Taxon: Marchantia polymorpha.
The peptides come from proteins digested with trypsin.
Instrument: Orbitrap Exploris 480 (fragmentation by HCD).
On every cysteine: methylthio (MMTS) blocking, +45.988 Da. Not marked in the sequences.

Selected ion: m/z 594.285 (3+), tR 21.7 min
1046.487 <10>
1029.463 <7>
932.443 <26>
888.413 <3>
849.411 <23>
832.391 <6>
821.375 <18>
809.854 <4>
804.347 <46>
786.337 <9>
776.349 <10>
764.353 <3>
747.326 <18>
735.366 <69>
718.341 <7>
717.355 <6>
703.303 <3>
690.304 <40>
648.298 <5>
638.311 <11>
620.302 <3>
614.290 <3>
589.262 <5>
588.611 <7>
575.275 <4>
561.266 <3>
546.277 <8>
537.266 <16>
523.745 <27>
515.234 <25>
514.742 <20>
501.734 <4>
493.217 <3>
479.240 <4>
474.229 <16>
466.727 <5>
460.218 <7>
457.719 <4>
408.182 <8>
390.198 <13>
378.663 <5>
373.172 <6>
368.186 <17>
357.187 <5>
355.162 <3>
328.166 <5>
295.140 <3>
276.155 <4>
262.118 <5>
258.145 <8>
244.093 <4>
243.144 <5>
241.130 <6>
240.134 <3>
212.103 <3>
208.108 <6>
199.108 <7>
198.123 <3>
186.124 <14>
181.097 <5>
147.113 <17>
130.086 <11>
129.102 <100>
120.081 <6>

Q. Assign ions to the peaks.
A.
m/z 120.081: immonium F
m/z 129.102: y1-18
m/z 130.086: y1-17
m/z 147.113: y1
m/z 181.097: internal PT-18
m/z 186.124: internal GK
m/z 199.108: internal PT
m/z 212.103: internal NP
m/z 241.130: b2-17
m/z 243.144: internal KN
m/z 244.093: internal NE
m/z 258.145: y2-18
m/z 262.118: internal FN
m/z 276.155: y2
m/z 357.187: internal GGKN
m/z 368.186: y6^2+
m/z 373.172: y3-17
m/z 390.198: y3
m/z 457.719: b9-18^2+
m/z 460.218: internal NPTF
m/z 466.727: b9^2+
m/z 474.229: b4
m/z 514.742: b10-18^2+
m/z 515.234: b10-17^2+
m/z 523.745: b10^2+
m/z 537.266: y4
m/z 546.277: y10^2+
m/z 575.275: b5
m/z 588.611: precursor-17^3+
m/z 589.262: internal PTFNE
m/z 620.302: y5-18
m/z 638.311: y5
m/z 690.304: b6
m/z 717.355: y6-18
m/z 718.341: y6-17
m/z 735.366: y6
m/z 747.326: b7
m/z 776.349: a8
m/z 786.337: b8-18
m/z 804.347: b8
m/z 849.411: y7
m/z 932.443: b9
m/z 1029.463: b10-17
m/z 1046.487: b10

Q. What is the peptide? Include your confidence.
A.
1. TRTDTDGGKNPTFNEK (confidence 0.99)

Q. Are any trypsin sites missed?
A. 2 found, after R2 and K9.

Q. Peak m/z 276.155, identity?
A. m/z 276.155 is due to y2, that is, the last 2 residues (EK), charge 1+.

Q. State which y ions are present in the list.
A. y1, y2, y3, y4, y5, y6, y7 and y10.

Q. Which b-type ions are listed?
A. b4, b5, b6, b7, b8, b9 and b10.